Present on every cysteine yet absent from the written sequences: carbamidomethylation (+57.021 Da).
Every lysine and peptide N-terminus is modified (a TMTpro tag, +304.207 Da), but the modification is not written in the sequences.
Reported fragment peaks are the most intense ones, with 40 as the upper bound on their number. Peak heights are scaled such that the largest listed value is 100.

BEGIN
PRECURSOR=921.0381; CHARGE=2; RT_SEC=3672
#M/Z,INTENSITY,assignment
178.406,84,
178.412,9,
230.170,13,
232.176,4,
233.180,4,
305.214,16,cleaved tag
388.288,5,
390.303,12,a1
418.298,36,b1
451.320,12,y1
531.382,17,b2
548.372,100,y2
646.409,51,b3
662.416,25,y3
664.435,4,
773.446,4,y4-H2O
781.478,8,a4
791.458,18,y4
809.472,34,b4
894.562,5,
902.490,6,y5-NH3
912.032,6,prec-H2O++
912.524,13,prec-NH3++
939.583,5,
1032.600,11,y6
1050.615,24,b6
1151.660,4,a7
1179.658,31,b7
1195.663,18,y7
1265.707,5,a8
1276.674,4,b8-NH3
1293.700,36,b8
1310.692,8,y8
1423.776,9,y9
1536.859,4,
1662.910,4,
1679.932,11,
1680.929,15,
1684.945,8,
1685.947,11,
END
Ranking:
1. LLDYLQENPK - high, 99%
Mods: only the fixed ones
Elemental formula: C72[13C]14H139N15[15N]4O24
Error: +1.4 ppm
Cleavages seen: 8 of 9
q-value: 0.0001
Order taken from the database: L5-Q6

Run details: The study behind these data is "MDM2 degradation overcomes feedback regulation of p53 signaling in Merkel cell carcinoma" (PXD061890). The sample is from Homo sapiens. Protease for the digest: trypsin. MS/MS on Orbitrap Fusion Lumos, fragmentation by HCD.